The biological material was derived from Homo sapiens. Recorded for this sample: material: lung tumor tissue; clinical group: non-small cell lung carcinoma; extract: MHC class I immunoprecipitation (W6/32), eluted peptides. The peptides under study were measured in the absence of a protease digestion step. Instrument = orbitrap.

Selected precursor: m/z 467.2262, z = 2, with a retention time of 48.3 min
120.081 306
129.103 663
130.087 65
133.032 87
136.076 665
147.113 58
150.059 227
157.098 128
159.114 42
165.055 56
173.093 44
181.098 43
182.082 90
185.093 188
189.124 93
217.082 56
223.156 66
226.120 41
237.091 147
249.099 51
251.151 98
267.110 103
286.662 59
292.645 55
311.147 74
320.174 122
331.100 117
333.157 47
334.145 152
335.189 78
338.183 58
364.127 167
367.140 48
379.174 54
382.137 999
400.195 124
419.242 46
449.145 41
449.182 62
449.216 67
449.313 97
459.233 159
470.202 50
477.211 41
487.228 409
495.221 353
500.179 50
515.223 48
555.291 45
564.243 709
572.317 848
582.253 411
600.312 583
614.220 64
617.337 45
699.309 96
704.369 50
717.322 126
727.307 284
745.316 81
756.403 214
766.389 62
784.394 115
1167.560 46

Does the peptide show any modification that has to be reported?
No, none to report.

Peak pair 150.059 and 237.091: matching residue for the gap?
Gap 87.032: serine (S), residue mass 87.032.

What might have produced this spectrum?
{"NERSIPSM": "99%"}

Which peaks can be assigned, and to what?
a5 (572.317); b5 (600.312); b4 (487.228); y1 (150.059); a7 (756.403); a4 (459.233); y3 (334.145); y2 (237.091); b3 (400.195); b7 (784.394); b7-H2O (766.389); b4-NH3 (470.202)